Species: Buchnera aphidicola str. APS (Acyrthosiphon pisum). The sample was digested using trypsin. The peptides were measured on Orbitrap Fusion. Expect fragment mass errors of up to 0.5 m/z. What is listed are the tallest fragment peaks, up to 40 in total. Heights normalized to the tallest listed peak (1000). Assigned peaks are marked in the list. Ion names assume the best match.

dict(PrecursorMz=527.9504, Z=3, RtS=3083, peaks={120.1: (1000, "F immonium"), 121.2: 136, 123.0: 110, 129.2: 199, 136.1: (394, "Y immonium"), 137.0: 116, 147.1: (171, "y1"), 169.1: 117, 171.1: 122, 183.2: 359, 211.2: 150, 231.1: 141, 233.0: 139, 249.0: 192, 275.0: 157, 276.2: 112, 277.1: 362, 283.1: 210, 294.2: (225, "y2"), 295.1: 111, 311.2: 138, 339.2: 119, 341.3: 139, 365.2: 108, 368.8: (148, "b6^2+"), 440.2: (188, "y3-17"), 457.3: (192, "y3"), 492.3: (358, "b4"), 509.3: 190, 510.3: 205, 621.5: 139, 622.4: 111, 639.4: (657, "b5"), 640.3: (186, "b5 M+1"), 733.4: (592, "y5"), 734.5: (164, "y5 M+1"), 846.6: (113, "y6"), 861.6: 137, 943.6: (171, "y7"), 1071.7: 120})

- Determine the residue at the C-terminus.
  Lysine [K].

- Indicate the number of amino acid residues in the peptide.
  It has 12 residues.

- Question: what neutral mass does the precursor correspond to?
  Evaluating 3 × (m/z − 1.00728) gives 1580.829 Da.

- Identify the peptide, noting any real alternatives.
  KYSLFPIFEYFK (confident)

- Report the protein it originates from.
  Phosphoglycerate kinase (pgk, P57525), residues 71 to 82.

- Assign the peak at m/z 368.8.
  The ion at m/z 368.8 is b6^2+, corresponding to the first 6 residues (KYSLFP), charge 2+.